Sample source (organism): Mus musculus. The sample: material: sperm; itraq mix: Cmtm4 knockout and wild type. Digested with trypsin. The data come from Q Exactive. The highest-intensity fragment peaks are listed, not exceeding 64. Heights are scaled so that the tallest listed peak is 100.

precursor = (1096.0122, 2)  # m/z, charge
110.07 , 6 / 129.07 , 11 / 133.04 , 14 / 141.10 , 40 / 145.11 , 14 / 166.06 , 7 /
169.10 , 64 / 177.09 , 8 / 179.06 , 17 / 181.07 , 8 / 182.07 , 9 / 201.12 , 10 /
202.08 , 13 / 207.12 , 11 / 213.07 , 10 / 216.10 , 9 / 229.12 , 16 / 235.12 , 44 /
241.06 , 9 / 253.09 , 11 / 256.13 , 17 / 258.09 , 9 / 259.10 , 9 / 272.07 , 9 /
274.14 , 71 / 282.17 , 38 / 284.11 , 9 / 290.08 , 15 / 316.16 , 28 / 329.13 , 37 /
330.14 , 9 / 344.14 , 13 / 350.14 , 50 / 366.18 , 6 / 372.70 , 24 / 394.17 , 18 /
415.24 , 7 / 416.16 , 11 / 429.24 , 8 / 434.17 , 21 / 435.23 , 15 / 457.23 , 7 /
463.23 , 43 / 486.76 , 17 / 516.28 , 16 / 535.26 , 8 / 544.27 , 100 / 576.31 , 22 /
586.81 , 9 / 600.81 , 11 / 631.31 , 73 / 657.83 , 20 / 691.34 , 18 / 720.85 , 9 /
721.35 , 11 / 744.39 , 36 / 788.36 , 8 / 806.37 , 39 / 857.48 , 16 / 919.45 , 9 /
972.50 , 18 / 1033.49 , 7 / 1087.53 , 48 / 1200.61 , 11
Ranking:
- (itraq4)-HPHDIIDDINSGAVEC(cam)PAS | 99%
PTMs: an iTRAQ 4-plex tag on the N-terminus and carbamidomethylation on C16
Precursor mass error: -1.6 ppm
Intensity explained: 53%
Bond coverage: 12 of 18
Protein match: Large ribosomal subunit protein uL11 (Rpl12, P35979)
Residues: 147-165
Protein's organism: Mus musculus
Neutral mass: 2190.010 Da
Order not shown by the fragments: P2-H3, S11-E15, A18-S19
Annotated peaks: y2 = 177.09; y3 = 274.14; y4 = 434.17; b1 = 282.17; b3 = 516.28; b4 = 631.31; b5 = 744.39; b6 = 857.48; b7 = 972.50; b8 = 1087.53; b9 = 1200.61; b9++ = 600.81; b10++ = 657.83; y3-H2O = 256.13; y4-H2O = 416.16; b12-H2O++ = 720.85; b12-NH3++ = 721.35; internal-SGA = 216.10; internal-NSG = 259.10; internal-C(cam)PA = 329.13; internal-NSGA = 330.14; internal-IDD = 344.14; internal-PHD = 350.14; internal-HDI = 366.18; internal-DIID = 457.23; internal-PHDI = 463.23; internal-PHDII = 576.31; internal-PHDIID = 691.34; H immonium = 110.07; C(cam) immonium = 133.04; cleaved tag = 145.11